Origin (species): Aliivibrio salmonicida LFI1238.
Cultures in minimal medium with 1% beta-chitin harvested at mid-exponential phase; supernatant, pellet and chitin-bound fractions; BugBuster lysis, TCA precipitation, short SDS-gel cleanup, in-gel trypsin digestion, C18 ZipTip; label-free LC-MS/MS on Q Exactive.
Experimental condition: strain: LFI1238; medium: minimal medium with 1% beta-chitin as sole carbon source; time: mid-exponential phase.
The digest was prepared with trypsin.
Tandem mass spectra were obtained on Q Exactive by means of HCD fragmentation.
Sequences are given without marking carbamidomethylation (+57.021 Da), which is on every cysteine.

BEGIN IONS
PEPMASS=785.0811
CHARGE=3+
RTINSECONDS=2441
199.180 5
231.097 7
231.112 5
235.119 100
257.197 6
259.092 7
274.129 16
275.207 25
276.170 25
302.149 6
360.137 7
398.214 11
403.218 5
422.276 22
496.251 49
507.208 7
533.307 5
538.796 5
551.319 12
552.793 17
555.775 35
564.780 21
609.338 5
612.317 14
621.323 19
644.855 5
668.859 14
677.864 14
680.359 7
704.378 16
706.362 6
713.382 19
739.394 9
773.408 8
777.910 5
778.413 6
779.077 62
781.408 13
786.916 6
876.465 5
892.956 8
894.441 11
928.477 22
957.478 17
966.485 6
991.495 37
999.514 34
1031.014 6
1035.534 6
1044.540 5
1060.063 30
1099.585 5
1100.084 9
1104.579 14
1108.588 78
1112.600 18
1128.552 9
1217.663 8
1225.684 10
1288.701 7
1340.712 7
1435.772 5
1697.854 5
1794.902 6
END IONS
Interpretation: HPGSRPPNVADIIAFTEEFKK - near certain
Formula: C107H165N29O31
Monoisotopic mass: 2352.2226 Da
Protein: Exported protein (VSAL_II0968, B6ESN1)
Location: 50-70
Species: Aliivibrio salmonicida
Observed mass: 2352.221 Da
Fragment annotation:
b2 235.119
y20++ 1108.588
prec-H2O+++ 779.077
b11-H2O++ 555.775
y8 999.514
y19++ 1060.063
y2 275.207
int(FK) 276.170
y3 422.276
y7 928.477
b11++ 564.780
b12++ 621.323
b14++ 713.382
y9 1112.600
b18-H2O++ 957.478
b14-H2O++ 704.378
b3-H2O 274.129
b13++ 677.864
b13-H2O++ 668.859
b12-H2O++ 612.317
y6 781.408
y4 551.319
int(PGSR) 398.214
y10 1225.684
b11 1128.552
y20-NH3++ 1100.084
y20+++ 739.394
b17-H2O++ 892.956
int(TE) 231.097
int(EE) 259.092
int(TEE) 360.137
y5 680.359
y11 1340.712
int(FTEE) 507.208
b15-H2O++ isotope 778.413
b18++ 966.485
b19-H2O++ 1031.014
y2-H2O 257.197
b15++ 786.916
b15-H2O++ 777.910
y20-H2O++ 1099.585
y4-H2O 533.307